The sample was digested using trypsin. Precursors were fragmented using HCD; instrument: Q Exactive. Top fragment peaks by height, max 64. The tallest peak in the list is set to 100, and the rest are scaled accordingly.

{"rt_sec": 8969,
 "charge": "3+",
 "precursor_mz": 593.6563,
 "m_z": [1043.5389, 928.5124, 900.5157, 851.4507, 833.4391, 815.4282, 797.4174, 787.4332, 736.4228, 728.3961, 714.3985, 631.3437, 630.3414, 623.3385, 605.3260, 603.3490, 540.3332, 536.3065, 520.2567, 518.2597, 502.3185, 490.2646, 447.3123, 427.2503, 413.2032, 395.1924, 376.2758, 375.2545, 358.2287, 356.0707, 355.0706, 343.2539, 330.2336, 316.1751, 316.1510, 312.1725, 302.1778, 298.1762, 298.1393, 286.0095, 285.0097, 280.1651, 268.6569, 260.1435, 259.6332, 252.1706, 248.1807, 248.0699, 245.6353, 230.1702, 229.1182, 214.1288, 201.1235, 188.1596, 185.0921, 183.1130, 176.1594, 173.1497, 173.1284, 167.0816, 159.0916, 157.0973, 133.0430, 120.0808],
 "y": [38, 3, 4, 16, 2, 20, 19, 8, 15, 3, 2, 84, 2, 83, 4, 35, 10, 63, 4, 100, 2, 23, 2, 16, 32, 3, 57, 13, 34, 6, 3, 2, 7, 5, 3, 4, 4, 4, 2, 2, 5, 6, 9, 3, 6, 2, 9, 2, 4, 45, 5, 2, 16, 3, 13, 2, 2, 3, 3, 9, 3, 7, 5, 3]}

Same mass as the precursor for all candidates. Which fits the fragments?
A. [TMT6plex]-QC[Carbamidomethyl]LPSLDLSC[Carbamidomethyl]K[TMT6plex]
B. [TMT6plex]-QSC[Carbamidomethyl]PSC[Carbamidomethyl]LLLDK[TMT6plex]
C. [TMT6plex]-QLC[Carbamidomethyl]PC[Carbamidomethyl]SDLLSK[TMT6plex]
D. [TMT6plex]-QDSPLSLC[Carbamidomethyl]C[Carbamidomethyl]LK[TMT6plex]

A - [TMT6plex]-QC[Carbamidomethyl]LPSLDLSC[Carbamidomethyl]K[TMT6plex]. A count of matched b and y ions gives 14 for A, 2 for B, 4 for C and 2 for D.

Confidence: 0.99
Fragment annotation: b2 (518.2597), b3 (631.3437), y3 (623.3385), y2 (536.3065), y1 (376.2758), intact tag (230.1702), b7 (1043.5389), a3 (603.3490), b1 (358.2287), PSLD internal (413.2032), a2 (490.2646), b5 (815.4282), b5-H2O (797.4174), y5 (851.4507), SL internal (201.1235), y4 (736.4228), PS internal (185.0921), PS-H2O internal (167.0816), y2^2 (268.6569), a5 (787.4332), PS-CO internal (157.0973), a1 (330.2336), LPS-H2O internal (280.1651), LD internal (229.1182), C(cam) immonium (133.0430), y3^2 (312.1725), a6 (900.5157), LPS internal (298.1762), y3-H2O (605.3260), SLD internal (316.1510), b6 (928.5124), y2-NH3^2 (260.1435), SL-CO internal (173.1284), b4 (728.3961), y5-H2O (833.4391), SL-H2O internal (183.1130), SC[Carbamidomethyl] internal (248.0699), SLD-H2O internal (298.1393)